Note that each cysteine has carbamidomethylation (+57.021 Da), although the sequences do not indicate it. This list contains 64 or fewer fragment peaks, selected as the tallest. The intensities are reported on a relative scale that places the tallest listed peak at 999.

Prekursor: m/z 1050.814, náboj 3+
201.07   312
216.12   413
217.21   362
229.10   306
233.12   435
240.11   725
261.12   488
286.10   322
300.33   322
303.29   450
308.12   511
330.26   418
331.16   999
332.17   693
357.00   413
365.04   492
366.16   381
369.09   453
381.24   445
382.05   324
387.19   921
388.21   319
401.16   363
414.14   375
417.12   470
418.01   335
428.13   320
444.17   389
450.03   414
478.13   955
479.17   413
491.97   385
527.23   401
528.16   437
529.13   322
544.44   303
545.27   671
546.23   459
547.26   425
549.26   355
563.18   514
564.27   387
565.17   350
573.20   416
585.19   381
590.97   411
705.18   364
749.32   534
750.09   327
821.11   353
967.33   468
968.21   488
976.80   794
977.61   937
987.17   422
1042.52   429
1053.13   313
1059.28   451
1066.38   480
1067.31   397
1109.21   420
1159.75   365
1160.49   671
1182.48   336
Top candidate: IGCM[+15.9949]IAATTTYPMTSKPEDVFAAMENER
Conf.: highly likely
Mods: oxidation on M4; Calculated mass: 3149.4178 Da; Intensity explained: 14%; Bond coverage: 5 of 27; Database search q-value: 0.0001; From protein: Aryl-phospho-beta-D-glucosidase BglH (bglH, P40740); Location: 228-255; Taxon: Bacillus subtilis
Assigned peaks: {"331.16": "b3", "478.13": "b4", "479.17": "b4 iso1", "749.32": "y6", "967.33": "y8", "1066.38": "y9", "1067.31": "y9 iso1"}

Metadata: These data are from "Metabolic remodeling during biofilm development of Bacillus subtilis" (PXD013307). The sample was sourced from Bacillus subtilis subsp. subtilis NCIB 3610 = ATCC 6051 = DSM 10. Conditions of this sample: strain: NCIB 3610; material: pellicle biofilm cells; time: 32 h. Protease: trypsin. Spectra were acquired by HCD fragmentation. The fragment scans are low resolution (about ±0.5 m/z).